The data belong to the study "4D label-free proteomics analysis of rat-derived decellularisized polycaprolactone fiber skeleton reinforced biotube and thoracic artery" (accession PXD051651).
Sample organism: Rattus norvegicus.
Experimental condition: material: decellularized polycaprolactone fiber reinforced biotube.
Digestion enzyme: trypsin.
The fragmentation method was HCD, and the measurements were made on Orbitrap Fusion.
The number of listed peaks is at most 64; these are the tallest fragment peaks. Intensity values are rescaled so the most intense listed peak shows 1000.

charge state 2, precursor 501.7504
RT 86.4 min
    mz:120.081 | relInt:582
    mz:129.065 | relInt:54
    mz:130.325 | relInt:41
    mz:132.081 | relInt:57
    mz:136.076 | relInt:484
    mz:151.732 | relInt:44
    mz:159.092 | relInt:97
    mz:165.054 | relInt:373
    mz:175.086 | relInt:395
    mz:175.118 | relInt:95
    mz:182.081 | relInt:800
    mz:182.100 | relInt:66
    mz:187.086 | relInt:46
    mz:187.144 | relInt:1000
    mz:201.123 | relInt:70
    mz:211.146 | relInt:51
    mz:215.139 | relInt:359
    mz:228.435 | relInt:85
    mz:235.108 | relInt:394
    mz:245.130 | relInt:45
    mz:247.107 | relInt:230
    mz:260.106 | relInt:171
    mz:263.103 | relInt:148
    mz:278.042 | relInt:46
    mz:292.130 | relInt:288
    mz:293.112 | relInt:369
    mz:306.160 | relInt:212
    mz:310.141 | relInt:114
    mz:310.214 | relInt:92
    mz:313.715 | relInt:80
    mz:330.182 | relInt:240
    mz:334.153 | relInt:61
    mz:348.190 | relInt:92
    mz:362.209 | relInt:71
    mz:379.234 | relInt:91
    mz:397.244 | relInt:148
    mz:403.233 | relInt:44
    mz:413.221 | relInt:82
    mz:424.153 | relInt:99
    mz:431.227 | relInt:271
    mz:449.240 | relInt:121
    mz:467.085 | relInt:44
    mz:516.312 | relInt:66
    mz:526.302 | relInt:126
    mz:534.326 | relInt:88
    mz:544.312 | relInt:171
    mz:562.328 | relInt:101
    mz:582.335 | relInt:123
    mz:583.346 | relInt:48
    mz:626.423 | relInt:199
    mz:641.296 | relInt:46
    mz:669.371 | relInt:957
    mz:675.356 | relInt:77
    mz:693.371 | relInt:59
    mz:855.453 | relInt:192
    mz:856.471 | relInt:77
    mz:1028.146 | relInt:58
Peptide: TLFSLMQY (confidence 0.99)
PTMs: none | Molecular formula: C47H71N9O13S | Mass error: -2.9 ppm | Bonds covered: 6 of 7 | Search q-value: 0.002 | Residues whose order the peaks leave open: T1-L2
Fragment annotation:
    mz:120.081 | relInt:582 | ann:immonium F
    mz:129.065 | relInt:54 | ann:n/a
    mz:130.325 | relInt:41 | ann:n/a
    mz:132.081 | relInt:57 | ann:n/a
    mz:136.076 | relInt:484 | ann:immonium Y
    mz:151.732 | relInt:44 | ann:n/a
    mz:159.092 | relInt:97 | ann:n/a
    mz:165.054 | relInt:373 | ann:n/a
    mz:175.086 | relInt:395 | ann:n/a
    mz:175.118 | relInt:95 | ann:n/a
    mz:182.081 | relInt:800 | ann:y1
    mz:182.100 | relInt:66 | ann:n/a
    mz:187.086 | relInt:46 | ann:n/a
    mz:187.144 | relInt:1000 | ann:a2
    mz:201.123 | relInt:70 | ann:int(SL)
    mz:211.146 | relInt:51 | ann:n/a
    mz:215.139 | relInt:359 | ann:b2
    mz:228.435 | relInt:85 | ann:n/a
    mz:235.108 | relInt:394 | ann:int(FS)
    mz:245.130 | relInt:45 | ann:int(LM)
    mz:247.107 | relInt:230 | ann:n/a
    mz:260.106 | relInt:171 | ann:int(MQ)
    mz:263.103 | relInt:148 | ann:n/a
    mz:278.042 | relInt:46 | ann:n/a
    mz:292.130 | relInt:288 | ann:y2-H2O
    mz:293.112 | relInt:369 | ann:y2-NH3
    mz:306.160 | relInt:212 | ann:n/a
    mz:310.141 | relInt:114 | ann:y2
    mz:310.214 | relInt:92 | ann:n/a
    mz:313.715 | relInt:80 | ann:n/a
    mz:330.182 | relInt:240 | ann:int(LFS-H2O)
    mz:334.153 | relInt:61 | ann:n/a
    mz:348.190 | relInt:92 | ann:int(LFS)
    mz:362.209 | relInt:71 | ann:b3
    mz:379.234 | relInt:91 | ann:n/a
    mz:397.244 | relInt:148 | ann:n/a
    mz:403.233 | relInt:44 | ann:n/a
    mz:413.221 | relInt:82 | ann:n/a
    mz:424.153 | relInt:99 | ann:y3-NH3
    mz:431.227 | relInt:271 | ann:b4-H2O
    mz:449.240 | relInt:121 | ann:b4
    mz:467.085 | relInt:44 | ann:n/a
    mz:516.312 | relInt:66 | ann:n/a
    mz:526.302 | relInt:126 | ann:n/a
    mz:534.326 | relInt:88 | ann:a5
    mz:544.312 | relInt:171 | ann:b5-H2O
    mz:562.328 | relInt:101 | ann:b5
    mz:582.335 | relInt:123 | ann:n/a
    mz:583.346 | relInt:48 | ann:n/a
    mz:626.423 | relInt:199 | ann:n/a
    mz:641.296 | relInt:46 | ann:y5
    mz:669.371 | relInt:957 | ann:n/a
    mz:675.356 | relInt:77 | ann:b6-H2O
    mz:693.371 | relInt:59 | ann:b6
    mz:855.453 | relInt:192 | ann:n/a
    mz:856.471 | relInt:77 | ann:n/a
    mz:1028.146 | relInt:58 | ann:n/a